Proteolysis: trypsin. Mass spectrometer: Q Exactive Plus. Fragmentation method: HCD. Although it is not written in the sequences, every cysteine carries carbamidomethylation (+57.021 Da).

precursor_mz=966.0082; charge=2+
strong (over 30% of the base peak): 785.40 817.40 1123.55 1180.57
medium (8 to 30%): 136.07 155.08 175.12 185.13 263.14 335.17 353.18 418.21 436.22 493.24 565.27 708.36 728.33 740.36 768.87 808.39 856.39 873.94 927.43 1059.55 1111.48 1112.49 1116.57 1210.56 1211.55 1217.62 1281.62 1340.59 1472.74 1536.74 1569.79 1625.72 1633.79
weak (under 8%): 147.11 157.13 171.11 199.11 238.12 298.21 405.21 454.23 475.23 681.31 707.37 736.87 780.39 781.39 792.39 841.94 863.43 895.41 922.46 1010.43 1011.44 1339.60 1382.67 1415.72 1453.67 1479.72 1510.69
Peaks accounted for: 175.12 y(1)+ +R, 565.27 y(5)+, 728.33 y(6)+ +Y, 856.39 y(7)+ +Q, 927.43 y(8)+ +A, 1123.55 y(10)+ +PV, 1180.57 y(11)+ +G, 1281.62 y(12)+ +T, 1382.67 y(13)+ +T, 1479.72 y(14)+ +P, 740.36 y(14)++, 1536.74 y(15)+ +G, 768.87 y(15)++, 1633.79 y(16)+ +P, 817.40 y(16)++, 873.94 y(17)++ +L, 185.13 b(2)+ +IA, 298.21 b(3)+ +L, 792.39 y(7)-CH4SO+, 863.43 y(8)-CH4SO+, 1059.55 y(10)-CH4SO+, 1116.57 y(11)-CH4SO+, 1217.62 y(12)-CH4SO+, 1415.72 y(14)-CH4SO+, 708.36 y(14)-CH4SO++, 1472.74 y(15)-CH4SO+, 736.87 y(15)-CH4SO++, 1569.79 y(16)-CH4SO+, 785.40 y(16)-CH4SO++, 808.39 y(16)-H2O++, 841.94 y(17)-CH4SO++, 157.13 a(2)+, 155.08 int PG, 171.11 int VA, 199.11 int PT, 353.18 int PGPT, 454.23 int PGPTT, 136.07 imm Y
Peptide: IALPGPTTGPVAQYGSM(ox)VR, 99%
Mods: oxidation on M17 | Monoisotopic mass: 1929.9982 Da | Share of listed intensity explained: 73% | Bonds covered: 13 of 18